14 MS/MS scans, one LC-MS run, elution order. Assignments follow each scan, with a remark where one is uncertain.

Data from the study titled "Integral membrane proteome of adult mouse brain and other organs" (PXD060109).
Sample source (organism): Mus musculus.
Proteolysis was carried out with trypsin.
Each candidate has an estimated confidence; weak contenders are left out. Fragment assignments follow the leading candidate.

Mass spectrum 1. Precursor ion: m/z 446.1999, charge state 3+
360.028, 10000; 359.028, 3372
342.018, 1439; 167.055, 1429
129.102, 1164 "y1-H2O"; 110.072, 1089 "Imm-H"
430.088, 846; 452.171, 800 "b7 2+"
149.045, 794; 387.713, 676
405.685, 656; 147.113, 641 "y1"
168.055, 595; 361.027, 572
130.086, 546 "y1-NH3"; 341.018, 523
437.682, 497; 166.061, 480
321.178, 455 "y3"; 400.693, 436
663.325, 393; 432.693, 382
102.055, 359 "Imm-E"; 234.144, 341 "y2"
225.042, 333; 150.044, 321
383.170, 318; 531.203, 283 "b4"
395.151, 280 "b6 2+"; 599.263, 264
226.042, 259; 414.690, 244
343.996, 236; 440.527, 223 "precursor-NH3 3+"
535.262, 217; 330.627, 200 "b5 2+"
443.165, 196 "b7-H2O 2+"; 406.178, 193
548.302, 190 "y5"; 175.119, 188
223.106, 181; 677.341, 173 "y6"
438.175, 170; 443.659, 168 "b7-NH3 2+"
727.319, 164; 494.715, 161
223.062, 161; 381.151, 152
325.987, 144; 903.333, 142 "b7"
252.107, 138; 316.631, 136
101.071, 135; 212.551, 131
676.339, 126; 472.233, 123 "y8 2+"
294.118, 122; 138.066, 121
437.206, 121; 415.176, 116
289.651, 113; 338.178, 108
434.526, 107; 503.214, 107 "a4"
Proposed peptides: {"[Formyl]-NNHHEENISSK": "80%"}
Neutral mass: 1335.578 Da

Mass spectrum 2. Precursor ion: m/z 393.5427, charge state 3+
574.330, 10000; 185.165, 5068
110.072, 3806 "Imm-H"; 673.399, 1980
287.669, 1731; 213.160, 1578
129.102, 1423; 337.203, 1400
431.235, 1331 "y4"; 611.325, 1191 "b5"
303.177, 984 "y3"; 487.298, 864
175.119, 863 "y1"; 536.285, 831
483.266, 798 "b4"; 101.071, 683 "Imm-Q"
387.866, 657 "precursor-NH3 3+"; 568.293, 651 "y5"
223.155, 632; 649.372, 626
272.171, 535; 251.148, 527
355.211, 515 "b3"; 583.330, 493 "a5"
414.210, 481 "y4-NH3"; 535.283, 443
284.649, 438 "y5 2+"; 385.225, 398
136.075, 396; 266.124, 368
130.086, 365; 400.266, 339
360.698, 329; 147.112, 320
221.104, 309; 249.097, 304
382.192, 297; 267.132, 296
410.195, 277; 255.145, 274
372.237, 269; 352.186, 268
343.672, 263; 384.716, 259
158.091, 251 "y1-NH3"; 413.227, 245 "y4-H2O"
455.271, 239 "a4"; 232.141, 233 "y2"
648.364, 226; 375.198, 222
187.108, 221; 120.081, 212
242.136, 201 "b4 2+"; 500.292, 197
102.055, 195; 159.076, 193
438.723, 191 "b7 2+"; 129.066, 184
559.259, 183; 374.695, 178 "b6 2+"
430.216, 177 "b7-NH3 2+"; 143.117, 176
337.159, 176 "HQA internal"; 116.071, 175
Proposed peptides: {"[Formyl]-RGLQQHQAGR": "75%"}
Neutral mass: 1177.606 Da

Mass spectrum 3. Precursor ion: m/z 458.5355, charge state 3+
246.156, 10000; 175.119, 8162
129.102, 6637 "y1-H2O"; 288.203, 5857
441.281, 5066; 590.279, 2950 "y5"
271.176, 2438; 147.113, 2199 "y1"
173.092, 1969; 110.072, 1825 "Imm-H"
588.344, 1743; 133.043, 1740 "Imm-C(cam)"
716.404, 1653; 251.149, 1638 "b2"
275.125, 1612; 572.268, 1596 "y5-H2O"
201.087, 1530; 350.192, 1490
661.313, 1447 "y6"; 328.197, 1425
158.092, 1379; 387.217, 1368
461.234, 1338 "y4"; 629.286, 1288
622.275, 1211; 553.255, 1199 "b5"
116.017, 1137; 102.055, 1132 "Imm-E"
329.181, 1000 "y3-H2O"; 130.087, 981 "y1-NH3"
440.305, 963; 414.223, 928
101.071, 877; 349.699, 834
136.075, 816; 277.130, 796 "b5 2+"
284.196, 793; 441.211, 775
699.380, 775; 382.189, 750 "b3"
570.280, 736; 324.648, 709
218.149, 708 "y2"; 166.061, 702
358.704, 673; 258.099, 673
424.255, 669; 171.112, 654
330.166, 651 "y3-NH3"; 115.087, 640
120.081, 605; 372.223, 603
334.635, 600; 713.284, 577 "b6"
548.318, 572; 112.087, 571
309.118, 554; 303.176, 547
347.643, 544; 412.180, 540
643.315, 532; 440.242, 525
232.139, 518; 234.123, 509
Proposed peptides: {"IHMGNC[Carbamidomethyl]AENT[Formyl]AK": "90%"}
Modified residues: carbamidomethylation on C6 and formylation on T10
Theoretical neutral mass: 1372.5864 Da
Error: -1.2 ppm
Source protein: Acetyl-CoA acetyltransferase, mitochondrial (Acat1, Q8QZT1)
Neutral mass: 1372.585 Da

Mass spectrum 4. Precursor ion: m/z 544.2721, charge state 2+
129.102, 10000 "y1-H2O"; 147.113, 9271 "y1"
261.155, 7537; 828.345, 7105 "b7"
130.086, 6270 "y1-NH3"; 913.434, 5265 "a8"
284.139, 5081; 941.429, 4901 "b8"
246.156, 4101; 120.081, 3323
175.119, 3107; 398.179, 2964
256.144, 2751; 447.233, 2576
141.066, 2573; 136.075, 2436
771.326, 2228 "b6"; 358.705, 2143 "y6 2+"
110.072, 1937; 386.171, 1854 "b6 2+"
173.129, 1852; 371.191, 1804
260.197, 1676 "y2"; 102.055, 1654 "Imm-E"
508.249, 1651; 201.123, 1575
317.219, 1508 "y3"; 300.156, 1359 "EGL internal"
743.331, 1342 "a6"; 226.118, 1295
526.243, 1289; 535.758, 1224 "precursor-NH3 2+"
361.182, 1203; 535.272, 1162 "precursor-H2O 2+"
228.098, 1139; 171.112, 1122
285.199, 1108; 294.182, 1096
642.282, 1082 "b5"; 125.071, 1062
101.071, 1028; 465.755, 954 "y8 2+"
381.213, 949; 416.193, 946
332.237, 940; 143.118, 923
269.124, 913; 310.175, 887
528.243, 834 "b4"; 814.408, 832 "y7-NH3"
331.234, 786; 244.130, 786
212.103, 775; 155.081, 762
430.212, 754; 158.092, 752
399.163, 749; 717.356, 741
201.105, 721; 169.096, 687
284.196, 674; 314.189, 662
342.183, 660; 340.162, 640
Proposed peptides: {"[Formyl]-EVDRNEGLK": "85%"}
Modified residues: formylation on the N-terminus
Theoretical neutral mass: 1086.5306 Da
Error: -0.8 ppm
Source protein: Ras-related protein Rab-18 (Rab18, P35293)
Neutral mass: 1086.530 Da

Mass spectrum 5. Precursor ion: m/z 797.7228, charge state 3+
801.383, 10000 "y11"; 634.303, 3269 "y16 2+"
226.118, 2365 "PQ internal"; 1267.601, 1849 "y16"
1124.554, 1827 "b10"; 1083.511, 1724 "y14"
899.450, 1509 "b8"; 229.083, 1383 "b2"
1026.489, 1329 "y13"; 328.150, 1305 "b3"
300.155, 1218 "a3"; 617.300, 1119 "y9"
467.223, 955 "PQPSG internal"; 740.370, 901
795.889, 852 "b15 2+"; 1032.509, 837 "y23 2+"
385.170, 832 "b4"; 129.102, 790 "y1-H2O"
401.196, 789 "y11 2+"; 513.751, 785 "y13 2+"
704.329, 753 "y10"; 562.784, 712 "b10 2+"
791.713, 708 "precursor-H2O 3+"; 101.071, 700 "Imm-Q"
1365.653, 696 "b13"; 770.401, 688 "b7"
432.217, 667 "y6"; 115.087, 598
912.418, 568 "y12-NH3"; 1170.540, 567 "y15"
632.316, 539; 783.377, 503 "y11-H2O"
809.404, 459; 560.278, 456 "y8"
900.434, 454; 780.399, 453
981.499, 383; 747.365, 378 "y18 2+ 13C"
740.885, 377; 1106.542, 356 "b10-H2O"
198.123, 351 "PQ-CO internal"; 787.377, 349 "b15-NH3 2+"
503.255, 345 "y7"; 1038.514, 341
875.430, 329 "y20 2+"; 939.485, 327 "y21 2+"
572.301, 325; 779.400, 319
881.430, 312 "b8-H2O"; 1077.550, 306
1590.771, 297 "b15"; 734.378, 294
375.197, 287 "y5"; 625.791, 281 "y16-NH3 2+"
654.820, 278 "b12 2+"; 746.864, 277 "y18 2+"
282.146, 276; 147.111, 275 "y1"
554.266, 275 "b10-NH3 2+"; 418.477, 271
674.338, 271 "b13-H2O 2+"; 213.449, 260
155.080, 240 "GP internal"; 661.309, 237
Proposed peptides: {"[Formyl]-EAVGEKKEPQPSGPQPSGGAGGGGGK": "90%"}
Modified residues: formylation on the N-terminus
Theoretical neutral mass: 2390.1462 Da
Error: +0.1 ppm
Source protein: Mitochondrial inner membrane m-AAA protease component AFG3L2 (Afg3l2, Q8JZQ2)
Neutral mass: 2390.147 Da

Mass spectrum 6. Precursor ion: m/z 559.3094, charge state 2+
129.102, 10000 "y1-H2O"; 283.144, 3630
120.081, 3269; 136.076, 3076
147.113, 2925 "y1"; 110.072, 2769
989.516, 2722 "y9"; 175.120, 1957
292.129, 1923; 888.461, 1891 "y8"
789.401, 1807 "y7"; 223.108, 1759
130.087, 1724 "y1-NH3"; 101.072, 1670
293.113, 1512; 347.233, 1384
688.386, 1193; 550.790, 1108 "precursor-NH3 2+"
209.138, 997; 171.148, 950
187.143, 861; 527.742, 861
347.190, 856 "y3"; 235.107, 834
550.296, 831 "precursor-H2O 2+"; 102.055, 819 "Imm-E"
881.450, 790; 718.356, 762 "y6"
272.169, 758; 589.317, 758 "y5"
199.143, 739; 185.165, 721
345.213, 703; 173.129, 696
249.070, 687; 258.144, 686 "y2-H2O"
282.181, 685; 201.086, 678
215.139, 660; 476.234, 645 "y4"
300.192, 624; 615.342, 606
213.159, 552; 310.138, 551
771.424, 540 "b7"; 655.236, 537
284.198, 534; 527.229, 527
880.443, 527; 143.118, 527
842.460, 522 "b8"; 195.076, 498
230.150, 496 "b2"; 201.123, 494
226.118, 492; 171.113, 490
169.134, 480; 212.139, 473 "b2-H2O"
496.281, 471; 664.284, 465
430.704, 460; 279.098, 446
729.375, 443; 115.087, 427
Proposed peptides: {"KTVAELEAEK": "99%"}
Modified residues: none
Theoretical neutral mass: 1116.6027 Da
Error: +1.4 ppm
Source protein: NAD(P) transhydrogenase, mitochondrial (Nnt, Q61941)
Neutral mass: 1116.604 Da

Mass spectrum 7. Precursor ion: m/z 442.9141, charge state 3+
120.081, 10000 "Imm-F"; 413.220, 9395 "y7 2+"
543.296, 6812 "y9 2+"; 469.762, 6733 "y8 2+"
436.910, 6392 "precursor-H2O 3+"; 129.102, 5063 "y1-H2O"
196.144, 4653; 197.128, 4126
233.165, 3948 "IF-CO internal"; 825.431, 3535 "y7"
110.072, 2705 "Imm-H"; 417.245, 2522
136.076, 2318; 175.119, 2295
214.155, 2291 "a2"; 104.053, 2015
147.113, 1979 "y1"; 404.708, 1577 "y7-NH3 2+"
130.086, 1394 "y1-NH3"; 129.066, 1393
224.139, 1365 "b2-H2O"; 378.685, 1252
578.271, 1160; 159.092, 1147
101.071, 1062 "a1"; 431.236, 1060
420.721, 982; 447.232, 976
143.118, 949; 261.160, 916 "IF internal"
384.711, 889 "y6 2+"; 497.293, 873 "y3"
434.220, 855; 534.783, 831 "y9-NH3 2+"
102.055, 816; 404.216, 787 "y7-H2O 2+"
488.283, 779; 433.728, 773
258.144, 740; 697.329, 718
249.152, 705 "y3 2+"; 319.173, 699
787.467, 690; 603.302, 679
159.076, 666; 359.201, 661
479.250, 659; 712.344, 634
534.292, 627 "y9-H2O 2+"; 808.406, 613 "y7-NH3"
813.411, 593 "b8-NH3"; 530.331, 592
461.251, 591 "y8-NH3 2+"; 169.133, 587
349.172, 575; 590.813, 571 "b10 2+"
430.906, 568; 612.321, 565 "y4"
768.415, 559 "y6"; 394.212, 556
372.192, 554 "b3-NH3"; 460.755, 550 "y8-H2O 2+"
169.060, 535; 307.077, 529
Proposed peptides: {"QIFLGGVDRH[Carbamidomethyl]K": "75%"}
Neutral mass: 1325.720 Da

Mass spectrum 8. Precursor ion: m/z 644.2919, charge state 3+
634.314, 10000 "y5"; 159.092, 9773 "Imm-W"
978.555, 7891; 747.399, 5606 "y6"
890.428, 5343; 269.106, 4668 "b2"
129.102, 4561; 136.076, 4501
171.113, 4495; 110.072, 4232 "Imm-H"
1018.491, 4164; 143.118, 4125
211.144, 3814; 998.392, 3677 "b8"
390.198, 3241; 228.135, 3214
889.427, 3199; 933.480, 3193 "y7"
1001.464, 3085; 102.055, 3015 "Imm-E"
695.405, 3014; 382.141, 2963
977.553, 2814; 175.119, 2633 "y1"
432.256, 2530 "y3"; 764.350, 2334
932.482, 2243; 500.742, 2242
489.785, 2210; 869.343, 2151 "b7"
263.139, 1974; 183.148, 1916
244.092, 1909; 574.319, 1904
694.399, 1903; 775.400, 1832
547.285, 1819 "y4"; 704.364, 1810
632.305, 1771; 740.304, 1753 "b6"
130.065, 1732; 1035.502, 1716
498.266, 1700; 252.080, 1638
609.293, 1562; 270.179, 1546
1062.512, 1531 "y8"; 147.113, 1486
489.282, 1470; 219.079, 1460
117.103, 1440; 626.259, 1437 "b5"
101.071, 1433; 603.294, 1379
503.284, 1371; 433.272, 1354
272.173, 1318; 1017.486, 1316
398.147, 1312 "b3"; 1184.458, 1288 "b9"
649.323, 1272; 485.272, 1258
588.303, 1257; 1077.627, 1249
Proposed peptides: {"MHEDINEEWISDK[Formyl]TR": "70%", "MHEDINEEWISDKT[Formyl]R": "15%"}
The site of the modification is ambiguous.
Source protein: NADH-ubiquinone oxidoreductase 75 kDa subunit, mitochondrial (Ndufs1, Q91VD9)
Neutral mass: 1929.854 Da

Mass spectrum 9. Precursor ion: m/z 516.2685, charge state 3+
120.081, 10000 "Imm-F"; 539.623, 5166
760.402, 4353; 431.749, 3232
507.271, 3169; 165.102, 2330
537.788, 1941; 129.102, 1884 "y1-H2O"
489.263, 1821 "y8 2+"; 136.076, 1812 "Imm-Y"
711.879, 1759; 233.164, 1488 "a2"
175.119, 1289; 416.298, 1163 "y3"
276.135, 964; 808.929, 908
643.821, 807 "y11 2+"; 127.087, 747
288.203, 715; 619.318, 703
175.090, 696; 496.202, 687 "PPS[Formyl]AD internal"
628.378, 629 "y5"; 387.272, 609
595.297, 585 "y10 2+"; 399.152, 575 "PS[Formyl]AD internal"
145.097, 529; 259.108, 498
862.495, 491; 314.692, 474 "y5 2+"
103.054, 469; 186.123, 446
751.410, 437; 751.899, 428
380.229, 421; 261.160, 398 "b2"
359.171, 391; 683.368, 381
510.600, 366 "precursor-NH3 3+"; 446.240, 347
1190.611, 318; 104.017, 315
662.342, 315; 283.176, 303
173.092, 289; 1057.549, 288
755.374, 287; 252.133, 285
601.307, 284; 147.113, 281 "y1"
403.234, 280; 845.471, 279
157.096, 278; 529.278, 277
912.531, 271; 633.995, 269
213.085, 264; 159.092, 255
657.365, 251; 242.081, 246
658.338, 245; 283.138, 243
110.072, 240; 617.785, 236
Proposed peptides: {"LFPPS[Formyl]ADYPDLRK": "60%"}
Neutral mass: 1545.784 Da

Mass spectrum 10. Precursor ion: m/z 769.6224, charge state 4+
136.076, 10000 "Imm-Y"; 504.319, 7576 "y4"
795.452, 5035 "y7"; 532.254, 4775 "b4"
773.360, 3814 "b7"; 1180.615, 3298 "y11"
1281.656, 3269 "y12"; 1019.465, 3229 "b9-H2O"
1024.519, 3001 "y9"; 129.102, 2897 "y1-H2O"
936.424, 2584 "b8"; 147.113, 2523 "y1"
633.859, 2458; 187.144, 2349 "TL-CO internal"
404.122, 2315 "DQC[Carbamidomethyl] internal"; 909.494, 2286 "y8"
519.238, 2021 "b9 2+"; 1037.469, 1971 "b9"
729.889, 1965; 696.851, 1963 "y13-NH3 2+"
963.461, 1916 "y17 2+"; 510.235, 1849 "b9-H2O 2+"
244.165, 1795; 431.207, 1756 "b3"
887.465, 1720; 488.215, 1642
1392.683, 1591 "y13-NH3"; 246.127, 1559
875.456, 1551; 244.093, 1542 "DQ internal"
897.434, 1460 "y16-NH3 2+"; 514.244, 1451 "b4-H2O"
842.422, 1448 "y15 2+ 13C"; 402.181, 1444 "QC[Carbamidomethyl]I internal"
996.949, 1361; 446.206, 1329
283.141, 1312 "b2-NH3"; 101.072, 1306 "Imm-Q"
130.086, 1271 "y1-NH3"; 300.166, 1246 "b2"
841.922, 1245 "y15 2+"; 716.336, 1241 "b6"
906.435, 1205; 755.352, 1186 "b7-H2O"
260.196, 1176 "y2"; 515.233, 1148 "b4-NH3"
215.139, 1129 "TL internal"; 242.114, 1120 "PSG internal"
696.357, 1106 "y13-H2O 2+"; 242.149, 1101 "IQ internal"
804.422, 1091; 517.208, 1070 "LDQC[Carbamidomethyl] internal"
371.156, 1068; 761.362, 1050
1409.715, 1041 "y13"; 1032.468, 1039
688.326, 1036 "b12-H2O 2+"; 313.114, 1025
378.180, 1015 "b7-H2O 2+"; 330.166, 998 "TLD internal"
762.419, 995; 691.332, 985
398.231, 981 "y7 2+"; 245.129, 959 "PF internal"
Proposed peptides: {"[Carbamidomethyl]-NKMTPSGYTLDQC[Carbamidomethyl]IQTGVDNPGHPFIK": "50%", "NK[Carbamidomethyl]MTPSGYTLDQC[Carbamidomethyl]IQTGVDNPGHPFIK": "25%"}
The site of the modification is ambiguous.
Neutral mass: 3074.460 Da

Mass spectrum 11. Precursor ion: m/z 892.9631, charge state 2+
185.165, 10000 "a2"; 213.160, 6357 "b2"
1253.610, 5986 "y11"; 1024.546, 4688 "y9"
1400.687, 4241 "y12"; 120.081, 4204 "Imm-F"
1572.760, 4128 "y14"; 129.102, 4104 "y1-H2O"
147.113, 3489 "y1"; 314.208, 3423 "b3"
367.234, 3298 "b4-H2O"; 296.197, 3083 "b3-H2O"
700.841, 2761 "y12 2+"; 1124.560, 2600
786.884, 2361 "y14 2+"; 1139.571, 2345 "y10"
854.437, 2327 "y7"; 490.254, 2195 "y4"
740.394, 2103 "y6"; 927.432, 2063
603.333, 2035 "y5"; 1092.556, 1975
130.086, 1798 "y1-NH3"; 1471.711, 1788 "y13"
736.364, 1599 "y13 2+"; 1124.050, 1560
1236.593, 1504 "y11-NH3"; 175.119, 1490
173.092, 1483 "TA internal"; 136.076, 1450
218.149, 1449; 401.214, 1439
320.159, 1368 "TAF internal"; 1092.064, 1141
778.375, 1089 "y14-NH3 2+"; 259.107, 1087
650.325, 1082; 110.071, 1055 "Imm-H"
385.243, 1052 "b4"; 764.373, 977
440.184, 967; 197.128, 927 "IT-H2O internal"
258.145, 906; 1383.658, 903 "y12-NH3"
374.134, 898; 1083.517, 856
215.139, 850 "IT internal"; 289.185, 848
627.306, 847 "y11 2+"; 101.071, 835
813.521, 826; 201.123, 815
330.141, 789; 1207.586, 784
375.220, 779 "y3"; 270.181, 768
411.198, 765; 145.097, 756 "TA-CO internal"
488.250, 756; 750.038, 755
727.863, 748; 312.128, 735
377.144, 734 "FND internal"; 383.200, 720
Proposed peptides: {"VITAFNDGLNHLDS[Formyl]LK": "85%"}
Modified residues: formylation on S14
Theoretical neutral mass: 1783.9105 Da
Error: +0.7 ppm
Neutral mass: 1783.912 Da

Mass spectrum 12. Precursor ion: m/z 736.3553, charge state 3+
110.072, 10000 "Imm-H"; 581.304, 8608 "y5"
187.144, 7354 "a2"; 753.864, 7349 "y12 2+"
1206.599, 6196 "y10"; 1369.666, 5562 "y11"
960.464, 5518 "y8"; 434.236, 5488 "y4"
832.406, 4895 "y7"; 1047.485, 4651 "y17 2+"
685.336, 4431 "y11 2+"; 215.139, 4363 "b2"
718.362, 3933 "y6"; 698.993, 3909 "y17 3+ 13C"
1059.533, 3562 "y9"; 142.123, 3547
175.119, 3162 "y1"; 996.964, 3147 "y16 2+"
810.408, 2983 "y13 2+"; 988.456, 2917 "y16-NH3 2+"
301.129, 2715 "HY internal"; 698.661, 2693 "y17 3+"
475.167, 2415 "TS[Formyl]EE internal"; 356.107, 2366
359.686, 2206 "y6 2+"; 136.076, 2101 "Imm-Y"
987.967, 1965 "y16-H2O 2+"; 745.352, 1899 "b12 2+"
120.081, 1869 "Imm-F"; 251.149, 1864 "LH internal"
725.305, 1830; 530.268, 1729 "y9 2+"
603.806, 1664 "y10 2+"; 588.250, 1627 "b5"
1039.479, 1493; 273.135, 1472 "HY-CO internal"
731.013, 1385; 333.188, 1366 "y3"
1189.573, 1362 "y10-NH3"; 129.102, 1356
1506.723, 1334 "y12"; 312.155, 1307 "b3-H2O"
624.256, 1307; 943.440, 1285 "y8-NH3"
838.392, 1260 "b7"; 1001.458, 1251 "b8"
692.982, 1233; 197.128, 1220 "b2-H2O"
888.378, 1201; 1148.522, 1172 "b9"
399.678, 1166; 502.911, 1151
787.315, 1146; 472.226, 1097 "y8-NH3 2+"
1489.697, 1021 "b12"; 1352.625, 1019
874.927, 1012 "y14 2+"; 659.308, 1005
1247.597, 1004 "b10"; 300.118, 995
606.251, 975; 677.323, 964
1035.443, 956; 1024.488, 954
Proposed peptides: {"ITS[Formyl]EELHYFVQNHFTSAR": "90%"}
Modified residues: formylation on S3
Theoretical neutral mass: 2206.0443 Da
Error: -0.1 ppm
Source protein: Cytochrome b-c1 complex subunit 2, mitochondrial (Uqcrc2, Q9DB77)
Neutral mass: 2206.044 Da

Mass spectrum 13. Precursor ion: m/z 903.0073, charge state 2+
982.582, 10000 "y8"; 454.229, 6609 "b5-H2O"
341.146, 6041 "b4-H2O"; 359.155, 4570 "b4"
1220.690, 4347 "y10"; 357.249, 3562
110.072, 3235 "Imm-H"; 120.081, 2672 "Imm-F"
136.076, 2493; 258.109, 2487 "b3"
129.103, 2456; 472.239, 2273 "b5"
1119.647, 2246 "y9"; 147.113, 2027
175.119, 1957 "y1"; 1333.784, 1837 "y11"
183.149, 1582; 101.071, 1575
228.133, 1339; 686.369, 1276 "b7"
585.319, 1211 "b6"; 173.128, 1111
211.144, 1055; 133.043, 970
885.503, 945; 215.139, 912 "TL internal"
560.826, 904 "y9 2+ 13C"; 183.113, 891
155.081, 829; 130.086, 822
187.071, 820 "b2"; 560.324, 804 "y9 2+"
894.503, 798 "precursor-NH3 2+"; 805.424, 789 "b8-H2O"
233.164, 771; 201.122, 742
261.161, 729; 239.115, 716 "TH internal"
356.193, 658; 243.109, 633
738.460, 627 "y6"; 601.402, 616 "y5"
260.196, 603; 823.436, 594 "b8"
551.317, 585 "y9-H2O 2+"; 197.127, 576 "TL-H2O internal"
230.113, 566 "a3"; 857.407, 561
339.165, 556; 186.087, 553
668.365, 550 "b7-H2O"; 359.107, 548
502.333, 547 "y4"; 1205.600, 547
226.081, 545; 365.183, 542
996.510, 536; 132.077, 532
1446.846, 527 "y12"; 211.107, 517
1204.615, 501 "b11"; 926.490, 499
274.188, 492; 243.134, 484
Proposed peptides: {"[Formyl]-SAATLITHPFHVITLR": "80%", "S[Formyl]AATLITHPFHVITLR": "10%"}
The site of the modification is ambiguous.
Source protein: Mitochondrial carrier homolog 2 (Mtch2, Q791V5)
Neutral mass: 1804.000 Da

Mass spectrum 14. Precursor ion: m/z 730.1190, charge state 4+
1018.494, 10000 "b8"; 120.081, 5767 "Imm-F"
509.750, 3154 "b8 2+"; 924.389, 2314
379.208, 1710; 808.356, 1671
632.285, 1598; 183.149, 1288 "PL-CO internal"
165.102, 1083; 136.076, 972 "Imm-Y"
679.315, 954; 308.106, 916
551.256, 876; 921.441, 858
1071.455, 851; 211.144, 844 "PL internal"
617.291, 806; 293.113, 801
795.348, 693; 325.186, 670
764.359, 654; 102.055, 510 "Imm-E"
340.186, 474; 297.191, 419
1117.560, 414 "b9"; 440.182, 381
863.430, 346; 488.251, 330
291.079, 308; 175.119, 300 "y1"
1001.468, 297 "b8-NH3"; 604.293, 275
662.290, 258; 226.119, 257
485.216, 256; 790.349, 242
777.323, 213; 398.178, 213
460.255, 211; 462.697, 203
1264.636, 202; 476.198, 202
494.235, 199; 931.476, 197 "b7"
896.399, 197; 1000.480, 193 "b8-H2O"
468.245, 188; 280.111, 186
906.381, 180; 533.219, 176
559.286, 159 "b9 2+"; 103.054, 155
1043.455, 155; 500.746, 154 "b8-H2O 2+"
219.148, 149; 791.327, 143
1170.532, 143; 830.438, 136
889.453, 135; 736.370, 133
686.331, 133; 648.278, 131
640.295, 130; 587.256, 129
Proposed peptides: {"TLFRSYYSVQTAEWQAHPLYGSRR selected as M+1": "60%"}
Neutral mass: 2916.447 Da (M+1 peak)